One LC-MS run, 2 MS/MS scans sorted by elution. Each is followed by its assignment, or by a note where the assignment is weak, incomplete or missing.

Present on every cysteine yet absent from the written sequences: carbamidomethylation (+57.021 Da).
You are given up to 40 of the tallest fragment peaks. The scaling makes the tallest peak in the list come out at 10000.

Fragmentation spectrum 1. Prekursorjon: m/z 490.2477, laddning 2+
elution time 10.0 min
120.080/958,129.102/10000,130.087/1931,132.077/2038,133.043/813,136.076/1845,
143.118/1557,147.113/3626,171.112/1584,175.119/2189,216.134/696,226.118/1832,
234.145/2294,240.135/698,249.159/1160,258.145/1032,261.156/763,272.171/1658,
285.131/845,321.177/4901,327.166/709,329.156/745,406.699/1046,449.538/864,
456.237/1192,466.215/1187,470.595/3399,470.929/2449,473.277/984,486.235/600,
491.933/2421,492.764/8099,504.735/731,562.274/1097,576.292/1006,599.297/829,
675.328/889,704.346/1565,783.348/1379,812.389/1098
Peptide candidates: not identified

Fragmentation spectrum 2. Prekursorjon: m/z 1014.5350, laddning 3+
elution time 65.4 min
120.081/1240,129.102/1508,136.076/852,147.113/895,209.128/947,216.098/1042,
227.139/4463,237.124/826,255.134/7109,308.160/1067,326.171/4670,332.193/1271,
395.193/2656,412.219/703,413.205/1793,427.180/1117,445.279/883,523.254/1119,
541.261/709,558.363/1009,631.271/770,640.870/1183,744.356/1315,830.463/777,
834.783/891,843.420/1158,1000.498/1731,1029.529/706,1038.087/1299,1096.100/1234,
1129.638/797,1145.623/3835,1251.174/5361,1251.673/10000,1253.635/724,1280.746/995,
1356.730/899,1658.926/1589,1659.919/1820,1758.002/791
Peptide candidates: no peptide assigned

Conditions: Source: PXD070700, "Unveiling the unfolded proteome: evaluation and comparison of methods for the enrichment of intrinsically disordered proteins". Biological source: Homo sapiens. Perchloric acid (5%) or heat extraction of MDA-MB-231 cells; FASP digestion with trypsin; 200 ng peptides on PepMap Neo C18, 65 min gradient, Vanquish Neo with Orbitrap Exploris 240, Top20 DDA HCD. Sample details: strain: MDA-MB-231; material: cells; health: breast adenocarcinoma; medium: DMEM with 10% fetal bovine serum. Proteins were proteolysed with trypsin. Recorded with HCD fragmentation (instrument: Orbitrap Exploris 240).